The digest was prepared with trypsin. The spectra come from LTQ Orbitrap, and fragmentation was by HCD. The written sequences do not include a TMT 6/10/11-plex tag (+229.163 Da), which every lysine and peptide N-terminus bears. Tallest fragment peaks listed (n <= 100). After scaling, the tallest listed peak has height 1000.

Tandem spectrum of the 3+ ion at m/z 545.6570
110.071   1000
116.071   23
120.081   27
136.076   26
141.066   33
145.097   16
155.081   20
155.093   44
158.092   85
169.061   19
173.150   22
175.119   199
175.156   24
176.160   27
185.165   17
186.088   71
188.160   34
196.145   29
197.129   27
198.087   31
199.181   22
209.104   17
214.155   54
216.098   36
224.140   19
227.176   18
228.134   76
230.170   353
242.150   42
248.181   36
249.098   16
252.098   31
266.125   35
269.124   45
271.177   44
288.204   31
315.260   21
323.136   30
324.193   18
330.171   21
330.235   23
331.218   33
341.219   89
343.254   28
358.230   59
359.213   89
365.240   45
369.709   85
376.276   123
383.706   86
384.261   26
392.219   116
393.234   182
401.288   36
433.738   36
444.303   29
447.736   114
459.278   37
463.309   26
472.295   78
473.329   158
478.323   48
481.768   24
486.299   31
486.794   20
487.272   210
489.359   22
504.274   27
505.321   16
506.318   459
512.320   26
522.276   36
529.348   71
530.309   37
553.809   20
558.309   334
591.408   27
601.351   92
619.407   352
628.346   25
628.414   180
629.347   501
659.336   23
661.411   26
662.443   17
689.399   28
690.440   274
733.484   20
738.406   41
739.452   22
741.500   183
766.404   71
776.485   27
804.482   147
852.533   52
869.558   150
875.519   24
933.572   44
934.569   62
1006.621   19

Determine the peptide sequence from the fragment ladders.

From precursor m/z 545.6570 and charge 3+, the neutral mass comes to 1633.949 Da.

From the C-terminus, the y series, with water plus one proton (19.018) as its origin:
y1 175.119: +156.101 = R
y2 288.204: +113.085 = L/I
y3 401.288: +113.084 = L/I
y4 529.348: +128.060 = Q
y5 628.414: +99.066 = V
y6 741.500: +113.086 = L/I
y7 869.558: +128.058 = Q
y8 1006.621: +137.063 = H
From: last y ion; to: whole peptide (MH+); difference: 628.34 = a stretch that the mass alone does not identify

Take a proton (1.007) as the start and read the b series from the N-terminus:
b1 358.230: +357.223 = Q with the terminal +229.16
b2 487.272: +129.042 = E
b3 558.309: +71.037 = A
b4 629.347: +71.038 = A
b5 766.404: +137.057 = H

The matched peptide reads QEAAHQIVQLIR and has a calculated mass of 1633.947 Da. The ladders do not distinguish L from I.

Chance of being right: 99%
Interpreted peaks:
110.071 → H immonium
158.092 → y(1)-NH3
175.119 → y(1)
199.181 → LI-CO internal
209.104 → AH internal
214.155 → QI-CO internal
227.176 → LI internal
228.134 → VQ internal
230.170 → whole tag
242.150 → QI internal
266.125 → HQ internal
271.177 → y(2)-NH3
288.204 → y(2)
330.235 → a(1)
341.219 → QIV internal
358.230 → b(1)
383.706 → b(5)(2+)
384.261 → y(3)-NH3
401.288 → y(3)
447.736 → b(6)(2+)
459.278 → a(2)
487.272 → b(2)
504.274 → b(7)(2+)
512.320 → y(4)-NH3
529.348 → y(4)
530.309 → a(3)
553.809 → b(8)(2+)
558.309 → b(3)
601.351 → a(4)
628.414 → y(5)
629.347 → b(4)
738.406 → a(5)
741.500 → y(6)
766.404 → b(5)
852.533 → y(7)-NH3
869.558 → y(7)
1006.621 → y(8)